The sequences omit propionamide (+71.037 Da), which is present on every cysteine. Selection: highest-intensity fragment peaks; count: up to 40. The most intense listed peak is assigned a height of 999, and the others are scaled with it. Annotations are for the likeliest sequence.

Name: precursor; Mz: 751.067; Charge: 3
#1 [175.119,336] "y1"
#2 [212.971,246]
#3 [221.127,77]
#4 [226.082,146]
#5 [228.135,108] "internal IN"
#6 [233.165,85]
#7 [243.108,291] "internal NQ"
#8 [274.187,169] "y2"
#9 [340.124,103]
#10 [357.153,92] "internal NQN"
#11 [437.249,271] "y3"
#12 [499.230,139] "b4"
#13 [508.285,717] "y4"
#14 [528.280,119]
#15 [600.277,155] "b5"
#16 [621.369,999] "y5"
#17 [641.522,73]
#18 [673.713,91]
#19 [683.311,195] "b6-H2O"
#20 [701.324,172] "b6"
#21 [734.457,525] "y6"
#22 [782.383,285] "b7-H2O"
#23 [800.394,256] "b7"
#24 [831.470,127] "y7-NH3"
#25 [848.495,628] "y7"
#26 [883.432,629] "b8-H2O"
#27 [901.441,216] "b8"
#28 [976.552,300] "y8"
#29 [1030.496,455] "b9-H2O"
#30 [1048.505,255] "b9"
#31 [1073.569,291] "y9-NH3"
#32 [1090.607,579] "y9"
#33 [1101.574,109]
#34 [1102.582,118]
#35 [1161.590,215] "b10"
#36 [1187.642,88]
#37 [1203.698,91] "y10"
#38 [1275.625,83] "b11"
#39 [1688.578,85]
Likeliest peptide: DVFHTTVTFINQNLLAYVR (0.99)
PTMs: none | Chemical formula: C104H159N27O29 | Share of listed intensity explained: 87% | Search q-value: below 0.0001 | Protein: BH3-interacting domain death agonist (BID, F6QP63) | Location: 199-217 | Organism: Bos taurus | Precursor neutral mass: 2250.179 Da | Stretches of unproven order: D1-H4

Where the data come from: The sample was sourced from Bos taurus. Conditions of this sample: strain: German Holstein; material: kidney cortex and medulla; medium: total mixed ration, 15% crude protein. Digestion enzyme: trypsin. Instrument = Q Exactive HF.